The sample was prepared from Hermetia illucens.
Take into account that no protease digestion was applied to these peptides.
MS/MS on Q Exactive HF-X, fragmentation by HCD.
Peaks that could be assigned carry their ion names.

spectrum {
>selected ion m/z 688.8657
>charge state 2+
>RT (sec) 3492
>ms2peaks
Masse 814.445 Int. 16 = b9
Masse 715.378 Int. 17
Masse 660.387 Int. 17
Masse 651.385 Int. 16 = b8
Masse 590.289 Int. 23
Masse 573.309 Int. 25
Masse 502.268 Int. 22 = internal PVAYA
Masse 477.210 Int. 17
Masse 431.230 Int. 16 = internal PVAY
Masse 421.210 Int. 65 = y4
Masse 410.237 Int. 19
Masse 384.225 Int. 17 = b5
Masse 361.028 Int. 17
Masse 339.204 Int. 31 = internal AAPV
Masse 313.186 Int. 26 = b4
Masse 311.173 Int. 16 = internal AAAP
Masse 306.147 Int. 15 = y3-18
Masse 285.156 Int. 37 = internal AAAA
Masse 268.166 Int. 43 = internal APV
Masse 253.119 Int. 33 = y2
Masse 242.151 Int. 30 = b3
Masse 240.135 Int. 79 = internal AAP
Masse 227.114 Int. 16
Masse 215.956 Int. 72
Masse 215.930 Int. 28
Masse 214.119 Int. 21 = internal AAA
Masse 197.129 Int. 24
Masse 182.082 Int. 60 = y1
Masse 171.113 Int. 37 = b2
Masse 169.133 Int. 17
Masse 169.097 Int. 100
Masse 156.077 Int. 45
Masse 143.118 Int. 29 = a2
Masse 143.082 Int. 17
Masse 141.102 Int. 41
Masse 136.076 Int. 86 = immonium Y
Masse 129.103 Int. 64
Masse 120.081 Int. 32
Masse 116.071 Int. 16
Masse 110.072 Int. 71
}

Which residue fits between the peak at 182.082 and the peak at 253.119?
The observed gap, 71.037, agrees with the residue mass of alanine (A), 71.037.

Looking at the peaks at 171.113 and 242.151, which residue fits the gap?
For a gap of 71.038, the match is alanine (A), with residue mass 71.037.

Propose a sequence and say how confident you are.
VAAAAPVAYAAPAAY
Certainty: near certain